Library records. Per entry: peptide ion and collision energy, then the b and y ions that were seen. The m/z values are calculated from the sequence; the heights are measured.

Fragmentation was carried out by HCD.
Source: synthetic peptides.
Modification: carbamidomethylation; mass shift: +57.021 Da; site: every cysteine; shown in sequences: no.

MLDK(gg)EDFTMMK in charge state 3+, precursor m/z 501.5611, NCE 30
147.113	689	y1
205.101	50	y3++
245.132	370	b2
255.624	30	y4++
278.153	679	y2
329.159	40	y5++
360.159	100	b3
409.194	480	y3
423.687	40	b6++
510.241	999	y4
572.262	440	y8++
629.776	539	y9++
657.310	669	y5
686.318	480	y10++
772.337	739	y6
846.366	80	b6
901.379	729	y7
1094.482	50	b8
1143.517	50	y8
1258.544	40	y9

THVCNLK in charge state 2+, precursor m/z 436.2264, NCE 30
147.113	400	y1
239.114	899	b2
260.197	70	y2
338.182	250	b3
374.240	60	y3
385.703	809	y6++
534.270	280	y4
612.256	160	b5
633.339	999	y5

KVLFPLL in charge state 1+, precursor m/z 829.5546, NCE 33
228.171	60	b2
245.186	120	y2
341.255	120	b3
342.239	969	y3
488.323	999	b4
489.307	529	y4
585.376	60	b5
602.391	20	y5
698.460	160	b6